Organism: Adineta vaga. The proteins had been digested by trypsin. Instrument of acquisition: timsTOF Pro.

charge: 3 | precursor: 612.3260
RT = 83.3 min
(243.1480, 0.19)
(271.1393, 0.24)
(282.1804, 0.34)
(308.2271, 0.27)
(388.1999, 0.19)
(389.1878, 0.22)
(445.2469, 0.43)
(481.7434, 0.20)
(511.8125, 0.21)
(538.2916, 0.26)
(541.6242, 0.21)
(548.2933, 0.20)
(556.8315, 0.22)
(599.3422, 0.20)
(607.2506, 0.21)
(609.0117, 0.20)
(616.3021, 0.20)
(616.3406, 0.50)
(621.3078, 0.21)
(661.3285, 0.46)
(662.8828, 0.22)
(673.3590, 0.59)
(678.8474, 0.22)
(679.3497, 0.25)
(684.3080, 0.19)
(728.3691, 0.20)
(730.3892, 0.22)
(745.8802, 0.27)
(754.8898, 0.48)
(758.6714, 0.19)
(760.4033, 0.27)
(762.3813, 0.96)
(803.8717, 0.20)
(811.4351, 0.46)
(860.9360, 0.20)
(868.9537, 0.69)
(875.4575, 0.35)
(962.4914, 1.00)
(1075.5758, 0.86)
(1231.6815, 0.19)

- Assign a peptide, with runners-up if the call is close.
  {"VNLYNGVLSLLDHSYK": 0.99}

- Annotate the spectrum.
    271.1393 internal NGV
  481.7434 y8 2+
  538.2916 y9 2+
  616.3406 y11 2+
  661.3285 b6
  673.3590 y12 2+
  745.8802 y13-H2O 2+
  754.8898 y13 2+
  760.4033 b7
  762.3813 y6
  811.4351 y14 2+
  875.4575 y7
  962.4914 y8
  1075.5758 y9
  1231.6815 y11

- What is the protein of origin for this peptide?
  DNA-directed RNA polymerase III subunit RPC3 (EDS130_LOCUS5398, A0A813TMW4, Adineta ricciae), residues 416 to 431; it is shared, with other genes numbering 8.

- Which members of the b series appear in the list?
  b6 and b7.

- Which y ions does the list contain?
  y6, y7, y8, y9, y11, y12, y13 and y14.

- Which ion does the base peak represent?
  m/z 962.4914 is due to y8, that is, the last 8 residues (SLLDHSYK), charge 1+.